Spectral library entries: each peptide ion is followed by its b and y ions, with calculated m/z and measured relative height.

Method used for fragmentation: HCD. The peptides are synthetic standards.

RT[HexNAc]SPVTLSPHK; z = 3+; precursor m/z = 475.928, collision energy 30
147.11 19 y1
234.63 1 y4++
284.17 40 y2
291.17 2 y5++
341.70 6 y6++
381.22 100 y3
468.26 40 y4
581.34 27 y5
682.39 75 y6
744.39 13 b5
781.46 4 y7
845.44 8 b6
878.51 7 y8
965.54 2 y9

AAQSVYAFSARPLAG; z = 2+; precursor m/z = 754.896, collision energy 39
136.07 28 imm(Y)
143.08 27 b2
147.08 2 y2
260.16 3 y3
271.14 22 b3
357.21 30 y4
358.17 15 b4
457.24 3 b5
513.31 11 y5
584.35 12 y6
671.38 31 y7
818.45 44 y8
889.49 53 y9
1052.55 100 y10
1151.62 19 y11
1238.65 24 y12

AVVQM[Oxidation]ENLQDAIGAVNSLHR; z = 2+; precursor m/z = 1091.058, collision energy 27
175.12 27 y1
312.18 27 y2
512.29 18 y4
545.28 9 b5
626.34 36 y5
674.32 9 b6
725.41 27 y6
788.36 9 b7
796.44 9 y7
853.46 100 y8
892.44 9 y16++
901.44 18 b8
956.47 36 y17++
966.55 36 y9
1006.00 36 y18++
1029.50 9 b9
1037.59 45 y10
1144.53 18 b10
1152.61 36 y11
1215.57 9 b11
1280.67 36 y12
1328.65 18 b12
1393.75 18 y13
1507.80 18 y14
1636.84 18 y15

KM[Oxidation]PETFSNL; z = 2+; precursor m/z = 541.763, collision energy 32
132.10 39 y1
246.14 38 y2
276.14 51 b2
302.14 3 b5++
333.18 12 y3
419.19 12 b7++
476.22 6 b8++
502.23 31 b4
581.29 2 y5
603.28 100 b5
750.35 53 b6
807.39 9 y7
837.38 32 b7
951.42 36 b8

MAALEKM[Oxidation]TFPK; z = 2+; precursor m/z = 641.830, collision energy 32
147.11 12 y1
203.08 59 b2
244.17 100 y2
274.12 77 b3
384.21 2 y6++
387.21 8 b4
391.23 10 y3
446.72 1 b8++
448.73 5 y7++
492.28 7 y4
505.27 19 y8++
516.25 6 b5
540.79 40 y9++
576.31 30 y10++
639.32 10 y5
644.34 3 b6
767.41 22 y6
791.38 4 b7
892.43 7 b8
896.45 32 y7
1009.54 18 y8
1039.50 14 b9
1080.58 20 y9
1151.61 8 y10

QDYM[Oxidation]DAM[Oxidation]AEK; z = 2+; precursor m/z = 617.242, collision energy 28
147.11 37 y1
244.09 35 b2
276.16 19 y2
347.19 37 y3
407.16 14 b3
414.17 22 y7++
494.23 29 y4
495.70 55 y8++
553.21 4 y9++
554.19 4 b4
565.27 47 y5
669.22 2 b5
680.29 100 y6
740.26 2 b6
827.33 45 y7
887.29 2 b7
990.39 42 y8
1087.37 4 b9
1105.42 16 y9

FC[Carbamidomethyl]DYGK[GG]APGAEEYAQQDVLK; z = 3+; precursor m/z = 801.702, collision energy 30
147.11 18 y1
260.20 21 y2
308.11 46 b2
359.27 11 y3
423.13 57 b3
443.18 6 b6++
474.29 16 y4
586.20 8 b4
602.35 16 y5
720.30 5 b12++
724.36 71 y13++
730.41 44 y6
759.88 14 y14++
801.45 100 y7
885.36 15 b6
909.46 9 y16++
956.39 39 b7
964.51 55 y8
1093.55 31 y9
1222.59 23 y10
1350.65 14 y12
1447.71 40 y13
1518.74 11 y14

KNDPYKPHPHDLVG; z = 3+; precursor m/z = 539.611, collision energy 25
175.11 21 y2
288.19 1 y3
358.17 13 b3
436.22 4 y8++
490.75 6 b8++
500.27 2 y9++
539.28 8 b9++
540.28 65 y5
607.81 5 b10++
618.29 2 b5
630.33 16 y11++
637.33 4 y6
665.32 23 b11++
687.84 3 y12++
721.86 100 b12++
744.87 11 y13++
746.38 3 b6
771.40 5 b13++
871.44 3 y8